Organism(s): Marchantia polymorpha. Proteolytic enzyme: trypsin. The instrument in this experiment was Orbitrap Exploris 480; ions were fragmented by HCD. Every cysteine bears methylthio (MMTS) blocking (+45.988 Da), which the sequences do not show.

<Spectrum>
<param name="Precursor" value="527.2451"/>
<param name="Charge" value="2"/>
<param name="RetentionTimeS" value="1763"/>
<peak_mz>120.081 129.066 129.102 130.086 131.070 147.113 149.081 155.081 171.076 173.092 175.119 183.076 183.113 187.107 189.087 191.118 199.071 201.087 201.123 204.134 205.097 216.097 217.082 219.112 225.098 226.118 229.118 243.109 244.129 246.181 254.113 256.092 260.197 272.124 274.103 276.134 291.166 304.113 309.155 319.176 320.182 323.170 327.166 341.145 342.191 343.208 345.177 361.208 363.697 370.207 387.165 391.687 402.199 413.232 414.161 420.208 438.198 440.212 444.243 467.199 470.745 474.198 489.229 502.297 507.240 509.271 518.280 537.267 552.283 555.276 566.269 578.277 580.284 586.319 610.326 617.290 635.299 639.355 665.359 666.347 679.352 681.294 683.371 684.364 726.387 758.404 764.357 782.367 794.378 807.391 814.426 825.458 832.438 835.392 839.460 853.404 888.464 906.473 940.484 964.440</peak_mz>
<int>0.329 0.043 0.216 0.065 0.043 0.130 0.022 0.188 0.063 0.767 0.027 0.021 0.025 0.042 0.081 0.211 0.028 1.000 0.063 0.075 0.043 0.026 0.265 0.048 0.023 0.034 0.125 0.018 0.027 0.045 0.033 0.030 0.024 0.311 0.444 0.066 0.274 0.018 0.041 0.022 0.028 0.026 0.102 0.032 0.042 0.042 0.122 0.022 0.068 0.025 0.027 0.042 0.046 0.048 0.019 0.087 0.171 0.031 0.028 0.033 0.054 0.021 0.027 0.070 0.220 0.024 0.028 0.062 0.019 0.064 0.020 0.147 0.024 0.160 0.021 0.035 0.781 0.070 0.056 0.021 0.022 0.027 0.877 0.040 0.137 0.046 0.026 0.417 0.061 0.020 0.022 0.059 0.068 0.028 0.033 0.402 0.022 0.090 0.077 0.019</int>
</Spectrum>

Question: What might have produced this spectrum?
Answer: AEAFGASESGK (prob. 0.99)

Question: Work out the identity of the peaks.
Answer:
  120.081 imm F
  129.066 int GA
  129.102 y1-H2O
  130.086 y1-NH3
  147.113 y1
  173.092 a2
  183.076 b2-H2O
  187.107 y2-NH3
  189.087 int SE-CO
  191.118 int AF-CO
  199.071 int SE-H2O
  201.087 b2
  204.134 y2
  205.097 int FG
  216.097 int GAS
  217.082 int SE
  219.112 int AF
  244.129 a3
  254.113 b3-H2O
  256.092 int ESG-H2O
  272.124 b3
  274.103 int ESG
  276.134 int AFG
  291.166 y3
  304.113 int SES
  391.687 y8^2+
  402.199 y4-H2O
  420.208 y4
  489.229 y5-H2O
  507.240 y5
  578.277 y6
  617.290 y7-H2O
  635.299 y7
  764.357 y8-H2O
  782.367 y8
  835.392 y9-H2O
  853.404 y9
  964.440 y10-H2O

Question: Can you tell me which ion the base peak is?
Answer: It is b2 at m/z 201.087: the first 2 residues (AE), charge 1+.

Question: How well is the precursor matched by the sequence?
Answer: Calculation gives m/z 527.2460, hence an error of -1.7 ppm.

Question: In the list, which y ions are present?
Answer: y1, y2, y3, y4, y5, y6, y7, y8 and y9.

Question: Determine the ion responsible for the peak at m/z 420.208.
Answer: The identity of the m/z 420.208 peak is y4: the last 4 residues (ESGK), charge 1+.